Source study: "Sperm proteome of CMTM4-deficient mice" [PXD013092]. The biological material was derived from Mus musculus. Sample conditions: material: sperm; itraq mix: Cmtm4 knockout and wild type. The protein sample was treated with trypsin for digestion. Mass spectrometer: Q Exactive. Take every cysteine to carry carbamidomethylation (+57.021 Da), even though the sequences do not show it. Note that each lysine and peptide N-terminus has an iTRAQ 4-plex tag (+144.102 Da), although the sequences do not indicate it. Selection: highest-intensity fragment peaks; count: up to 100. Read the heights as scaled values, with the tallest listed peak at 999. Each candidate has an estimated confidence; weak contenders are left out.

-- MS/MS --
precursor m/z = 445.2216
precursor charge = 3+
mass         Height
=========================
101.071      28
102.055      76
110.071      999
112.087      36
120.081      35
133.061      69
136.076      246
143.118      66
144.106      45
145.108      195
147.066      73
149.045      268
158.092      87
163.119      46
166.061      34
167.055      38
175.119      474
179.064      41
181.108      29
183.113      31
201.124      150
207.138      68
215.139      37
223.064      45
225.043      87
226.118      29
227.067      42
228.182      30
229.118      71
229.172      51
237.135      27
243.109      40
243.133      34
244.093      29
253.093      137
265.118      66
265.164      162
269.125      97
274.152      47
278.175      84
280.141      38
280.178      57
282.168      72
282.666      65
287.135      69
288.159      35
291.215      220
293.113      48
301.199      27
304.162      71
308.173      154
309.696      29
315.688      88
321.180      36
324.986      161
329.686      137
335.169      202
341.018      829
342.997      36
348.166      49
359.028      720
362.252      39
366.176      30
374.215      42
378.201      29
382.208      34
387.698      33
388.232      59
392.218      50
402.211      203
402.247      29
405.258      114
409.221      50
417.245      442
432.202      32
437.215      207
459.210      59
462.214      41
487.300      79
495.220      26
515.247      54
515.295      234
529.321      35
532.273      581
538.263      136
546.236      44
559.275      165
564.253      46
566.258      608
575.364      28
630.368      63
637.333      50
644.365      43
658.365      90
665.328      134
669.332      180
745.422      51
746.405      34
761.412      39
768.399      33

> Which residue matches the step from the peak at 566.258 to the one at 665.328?
Observed difference: 99.070. Matching residue: valine (V). Residue mass: 99.068.

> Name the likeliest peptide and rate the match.
YEEVHDLER, 99%

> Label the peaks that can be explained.
m/z 110.071: Imm-H
m/z 566.258: b3
m/z 532.273: y4
m/z 175.119: y1
m/z 417.245: y3
m/z 136.076: Imm-Y
m/z 437.215: b2
m/z 335.169: y5++
m/z 145.108: cleaved tag
m/z 669.332: y5
m/z 308.173: b1
m/z 201.124: internal EV-CO
m/z 253.093: internal HD
m/z 538.263: a3
m/z 665.328: b4
m/z 158.092: y1-NH3
m/z 102.055: Imm-E
m/z 229.118: internal EV
m/z 304.162: y2
m/z 287.135: y2-NH3
m/z 459.210: b6++
m/z 280.178: a1
m/z 515.247: y4-NH3
m/z 409.221: a2
m/z 637.333: a4
m/z 348.166: internal EVH-H2O
m/z 215.139: internal LE-CO
m/z 112.087: Imm-R-NH3
m/z 243.133: internal LE
m/z 768.399: y6
m/z 366.176: internal EVH
m/z 237.135: internal VH
m/z 495.220: internal EEVH

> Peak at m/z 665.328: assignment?
That's b4 at m/z 665.328, in other words the first 4 residues (YEEV), charge 1+.

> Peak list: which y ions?
y1, y2, y3, y4, y5 and y6.